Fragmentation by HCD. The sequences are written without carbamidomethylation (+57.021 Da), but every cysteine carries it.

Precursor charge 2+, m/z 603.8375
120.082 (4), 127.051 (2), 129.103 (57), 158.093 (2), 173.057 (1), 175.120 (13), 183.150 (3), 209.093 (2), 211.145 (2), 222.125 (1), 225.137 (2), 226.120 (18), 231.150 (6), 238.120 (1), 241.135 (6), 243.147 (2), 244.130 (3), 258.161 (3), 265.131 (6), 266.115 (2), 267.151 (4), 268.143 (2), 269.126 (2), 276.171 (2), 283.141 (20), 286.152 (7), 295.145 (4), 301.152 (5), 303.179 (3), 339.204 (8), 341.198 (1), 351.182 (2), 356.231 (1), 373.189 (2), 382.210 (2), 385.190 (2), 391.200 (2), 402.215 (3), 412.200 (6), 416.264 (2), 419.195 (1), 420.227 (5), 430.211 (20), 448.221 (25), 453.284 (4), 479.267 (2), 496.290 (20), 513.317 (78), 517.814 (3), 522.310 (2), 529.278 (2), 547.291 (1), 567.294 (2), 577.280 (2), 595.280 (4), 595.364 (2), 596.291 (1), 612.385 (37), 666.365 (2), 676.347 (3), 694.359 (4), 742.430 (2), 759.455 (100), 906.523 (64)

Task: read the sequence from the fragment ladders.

The 2+ precursor ion, m/z 603.8375, has neutral mass 1205.660 Da.

The y-ion series, read from the C-terminus, with a start of 19.018 (water plus a proton):
y1 175.120: +156.102 = R
y2 303.179: +128.059 = Q
y3 416.264: +113.085 = L/I
y4 513.317: +97.053 = P
y5 612.385: +99.068 = V
y6 759.455: +147.070 = F
y7 906.523: +147.068 = F
From: last y ion; to: whole peptide (MH+); difference: 300.14 = a gap that this step does not resolve

With a proton (1.007) as the starting point, the b ladder from the N-terminus reads:
b2 173.057: +172.050 = possibly D + G
b3 301.152: +128.095 = K
b4 448.221: +147.069 = F
b6 694.359: +246.138 = possibly F + V

From these steps alone: (172.050 Da)KFFVPLQR. L stands for leucine or isoleucine, which have the same mass.

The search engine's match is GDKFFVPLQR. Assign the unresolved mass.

- GD: calculated 172.048, observed 172.050
Peptide mass: 1205.656 Da (calculated).

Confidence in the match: 0.99
Identified fragments: 759.455 y6+ | 513.317 y4+ | 906.523 y7+ | 612.385 y5+ | 448.221 b4+ | 430.211 b4-H2O+ | 496.290 y4-NH3+ | 283.141 b3-H2O+ | 175.120 y1+ | 339.204 int PLQ | 286.152 y2-NH3+ | 301.152 b3+ | 420.227 a4+ | 120.082 immonium F | 295.145 int FF | 694.359 b6+ | 267.151 int FF-CO | 517.814 y8++ | 303.179 y2+ | 183.150 int PL-CO | 244.130 int DK | 676.347 b6-H2O+ | 211.145 int PL | 276.171 int KF | 742.430 y6-NH3+ | 577.280 b5-H2O+ | 666.365 a6+ | 595.364 y5-NH3+ | 416.264 y3+ | 391.200 int DKF | 158.093 y1-NH3+ | 522.310 int KFFV | 173.057 b2+